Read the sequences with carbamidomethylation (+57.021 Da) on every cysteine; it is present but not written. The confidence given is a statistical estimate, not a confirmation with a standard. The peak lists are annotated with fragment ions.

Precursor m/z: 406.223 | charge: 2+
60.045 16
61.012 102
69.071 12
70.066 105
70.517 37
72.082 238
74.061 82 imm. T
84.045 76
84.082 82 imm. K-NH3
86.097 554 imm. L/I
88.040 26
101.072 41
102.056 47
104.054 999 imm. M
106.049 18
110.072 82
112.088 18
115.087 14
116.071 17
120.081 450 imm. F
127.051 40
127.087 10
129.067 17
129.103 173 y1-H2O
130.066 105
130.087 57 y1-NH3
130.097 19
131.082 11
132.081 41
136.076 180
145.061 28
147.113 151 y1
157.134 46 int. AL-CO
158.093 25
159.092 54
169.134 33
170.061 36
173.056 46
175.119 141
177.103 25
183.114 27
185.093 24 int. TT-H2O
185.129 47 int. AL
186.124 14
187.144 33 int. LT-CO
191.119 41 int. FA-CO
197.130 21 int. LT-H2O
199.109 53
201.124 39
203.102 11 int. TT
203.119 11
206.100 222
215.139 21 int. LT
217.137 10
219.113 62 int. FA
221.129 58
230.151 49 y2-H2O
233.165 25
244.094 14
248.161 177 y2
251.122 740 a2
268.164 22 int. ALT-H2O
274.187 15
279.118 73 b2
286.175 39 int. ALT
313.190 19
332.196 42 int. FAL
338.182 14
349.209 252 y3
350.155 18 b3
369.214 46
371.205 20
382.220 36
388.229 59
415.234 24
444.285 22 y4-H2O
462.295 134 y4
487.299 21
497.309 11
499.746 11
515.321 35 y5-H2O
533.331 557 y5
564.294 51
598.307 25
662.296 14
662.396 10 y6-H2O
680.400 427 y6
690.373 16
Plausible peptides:
1. MFALTTK [99%]
Modifications: none | Chemical formula: C37H62N8O10S | Theoretical neutral mass: 810.4310 Da | Matched intensity: 68% | Backbone bonds with an ion: 6 of 6 | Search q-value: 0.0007 | Protein: tRNA (cytidine(34)-2'-O)-methyltransferase (trmL, A0AAW6NNE6) | Protein positions: 75-81 | Organism: Enterobacter cloacae | Measured neutral mass: 810.431 Da | Order not shown by the fragments: none

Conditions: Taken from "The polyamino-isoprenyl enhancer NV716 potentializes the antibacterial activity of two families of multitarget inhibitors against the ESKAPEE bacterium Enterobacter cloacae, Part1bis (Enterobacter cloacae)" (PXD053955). In terms of species, the sample is from Enterobacter cloacae. Recorded for this sample: strain: ATCC 23355; material: cell lysate; extract: streptavidin enrichment of click-labelled proteins. Proteins were digested with trypsin. These spectra were measured on Q Exactive Plus. Fragment peaks have been charge-reduced to 1+ wherever their charge could be determined.